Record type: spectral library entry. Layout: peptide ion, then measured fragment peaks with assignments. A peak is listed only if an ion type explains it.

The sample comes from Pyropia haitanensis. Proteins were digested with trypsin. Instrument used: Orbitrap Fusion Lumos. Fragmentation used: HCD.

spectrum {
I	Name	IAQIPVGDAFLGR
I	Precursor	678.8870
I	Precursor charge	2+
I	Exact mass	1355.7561
# M/Z	Rel. Int.	annotation
157.133	253	a2+
169.133	215	internal PV-CO
185.128	632	b2+
197.128	267	internal PV
200.103	362	internal AQ
214.155	429	internal QI-CO
242.150	174	internal QI
285.194	212	a3+
313.188	3713	b3+
398.277	205	a4+
426.272	250	b4+
466.256	538	y9++
563.334	966	y5+
587.289	102	internal PVGDAF
735.382	654	y7+
834.451	335	y8+
914.480	313	y9-NH3+
931.504	10000	y9+
1044.589	800	y10+
1172.647	144	y11+
1243.684	119	y12+
}
Probability correct: 0.99

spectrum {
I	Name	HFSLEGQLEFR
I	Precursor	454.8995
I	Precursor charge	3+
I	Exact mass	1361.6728
# M/Z	Rel. Int.	annotation
120.081	1000	immonium F
158.094	1637	y1-NH3+
175.118	4229	y1+
186.090	3022	internal GQ
243.132	1365	b4++
257.142	3364	a2+
285.135	7212	b2+
322.189	9897	y2+
354.157	1875	b3-H2O+
372.172	3250	b3+
433.219	1285	y3-H2O+
451.231	8125	y3+
467.238	3794	b4-H2O+
485.254	5244	b4+
564.316	10000	y4+
614.299	3755	b5+
671.316	1278	b6+
675.349	3167	y5-NH3+
732.370	2458	y6-NH3+
749.400	3013	y6+
}
Probability correct: 0.99

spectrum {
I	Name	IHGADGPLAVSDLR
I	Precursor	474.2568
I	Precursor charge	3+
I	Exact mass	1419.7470
# M/Z	Rel. Int.	annotation
175.119	2284	y1+
251.153	1205	b2+
288.204	6380	y2+
301.117	1143	internal GADG
490.264	5659	y4+
551.258	10000	b6+
589.333	4334	y5+
660.369	5908	y6+
761.399	2874	b8+
832.434	2095	b9+
}
Probability correct: 0.99